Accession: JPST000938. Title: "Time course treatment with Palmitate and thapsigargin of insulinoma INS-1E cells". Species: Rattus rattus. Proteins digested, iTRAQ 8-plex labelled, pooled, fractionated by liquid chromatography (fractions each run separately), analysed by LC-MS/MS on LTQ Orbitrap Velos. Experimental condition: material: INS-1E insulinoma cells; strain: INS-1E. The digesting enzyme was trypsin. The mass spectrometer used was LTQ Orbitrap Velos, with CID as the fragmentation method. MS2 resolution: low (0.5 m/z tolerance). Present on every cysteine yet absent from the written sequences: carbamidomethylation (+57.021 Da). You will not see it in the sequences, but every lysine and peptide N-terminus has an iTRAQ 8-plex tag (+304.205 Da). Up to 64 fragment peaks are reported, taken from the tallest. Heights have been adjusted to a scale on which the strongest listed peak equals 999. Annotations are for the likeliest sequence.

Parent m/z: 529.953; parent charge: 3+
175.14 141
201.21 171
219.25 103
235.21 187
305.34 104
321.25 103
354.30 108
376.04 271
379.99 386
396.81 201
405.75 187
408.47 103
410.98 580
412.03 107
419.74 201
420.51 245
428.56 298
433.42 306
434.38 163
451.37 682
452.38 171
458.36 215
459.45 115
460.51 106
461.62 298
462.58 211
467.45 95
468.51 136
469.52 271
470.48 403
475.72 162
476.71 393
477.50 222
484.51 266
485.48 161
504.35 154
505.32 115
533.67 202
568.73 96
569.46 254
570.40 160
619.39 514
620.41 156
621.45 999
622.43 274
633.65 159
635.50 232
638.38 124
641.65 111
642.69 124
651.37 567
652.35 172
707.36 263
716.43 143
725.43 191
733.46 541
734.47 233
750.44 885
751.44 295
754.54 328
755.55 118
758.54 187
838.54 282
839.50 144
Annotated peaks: 175.14 -> y(1), 321.25 -> y(2)-NH3, 379.99 -> y(6)^2+, 428.56 -> y(7)^2+, 433.42 -> b(1), 451.37 -> y(3), 452.38 -> y(3) M+1, 484.51 -> b(6)^2+, 504.35 -> b(2), 569.46 -> b(8)^2+ or y(10)-H2O^2+, 619.39 -> b(3), 620.41 -> b(3) M+1, 621.45 -> y(5), 622.43 -> y(5) M+1, 707.36 -> b(10)^2+, 716.43 -> b(4)-NH3, 733.46 -> b(4), 734.47 -> b(4) M+1, 758.54 -> y(6)
ID: QADNPHVALYR
Assignment confidence: almost certain, 99%
Formula: C63[13C]7H110N21[15N]O20
Theoretical neutral mass: 1586.8472 Da
Intensity explained: 38%
Backbone bonds with an ion: 8 of 10
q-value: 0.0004
Protein match: Hypoxia up-regulated protein 1 (Hyou1, Q63617)
Measured neutral mass: 1586.837 Da